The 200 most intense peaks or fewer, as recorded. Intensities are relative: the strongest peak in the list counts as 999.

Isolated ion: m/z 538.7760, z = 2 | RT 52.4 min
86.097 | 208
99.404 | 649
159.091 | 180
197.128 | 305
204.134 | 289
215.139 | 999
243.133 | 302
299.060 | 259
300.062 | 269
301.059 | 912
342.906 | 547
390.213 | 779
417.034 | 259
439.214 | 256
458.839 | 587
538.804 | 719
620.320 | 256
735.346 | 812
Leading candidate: ELVDMVWGK (confidence 0.99)
Molecular formula: C49H77N11O14S
Calculated mass: 1075.5372 Da
Explained intensity: 48%
Bond coverage: 5 of 8
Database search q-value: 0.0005
Observed mass: 1075.537 Da
Peak annotations: 215.139 (a2), 735.346 (y6), 390.213 (y3), 243.133 (b2), 204.134 (y2), 439.214 (b4-H2O), 620.320 (y5), 86.097 (imm L/I), 159.091 (imm W)

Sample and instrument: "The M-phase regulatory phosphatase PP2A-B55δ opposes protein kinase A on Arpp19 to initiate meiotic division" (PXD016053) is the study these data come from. The origin of the sample is Xenopus laevis. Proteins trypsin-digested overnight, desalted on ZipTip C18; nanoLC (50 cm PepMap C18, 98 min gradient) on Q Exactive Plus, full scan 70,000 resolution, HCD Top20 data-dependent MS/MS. Proteins were cut into peptides with trypsin. Source instrument: Q Exactive Plus.